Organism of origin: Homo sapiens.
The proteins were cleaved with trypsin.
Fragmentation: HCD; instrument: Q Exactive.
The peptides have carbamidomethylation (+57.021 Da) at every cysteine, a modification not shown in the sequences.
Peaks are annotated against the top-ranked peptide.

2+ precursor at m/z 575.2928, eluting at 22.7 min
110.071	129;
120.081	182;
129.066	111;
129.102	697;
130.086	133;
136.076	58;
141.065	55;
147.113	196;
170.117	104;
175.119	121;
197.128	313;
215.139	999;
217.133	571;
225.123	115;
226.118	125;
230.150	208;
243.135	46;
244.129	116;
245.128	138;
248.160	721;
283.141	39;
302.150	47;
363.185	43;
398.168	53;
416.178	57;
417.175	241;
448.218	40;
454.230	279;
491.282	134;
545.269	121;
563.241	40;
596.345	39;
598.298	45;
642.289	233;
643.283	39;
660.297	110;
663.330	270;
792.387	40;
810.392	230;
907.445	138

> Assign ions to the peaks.
147.11 → y1
248.16 → y2
363.19 → y3
491.28 → y4
663.33 → y6
810.39 → y7
907.45 → y8
454.23 → y8++
243.14 → b2
129.10 → y1-H2O
130.09 → y1-NH3
230.15 → y2-H2O
792.39 → y7-H2O
225.12 → b2-H2O
215.14 → a2
217.13 → PF-CO internal
244.13 → DK internal
245.13 → PF internal
302.15 → PFG internal
416.18 → GDKD internal
417.18 → PFGD internal
448.22 → FGDK internal
545.27 → PFGDK internal
660.30 → PFGDKD internal
120.08 → Imm-F

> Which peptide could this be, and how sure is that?
* ELPFGDKDTK	99%

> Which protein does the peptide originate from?
Cold shock domain-containing protein E1 (CSDE1, O75534), residues 296 to 305.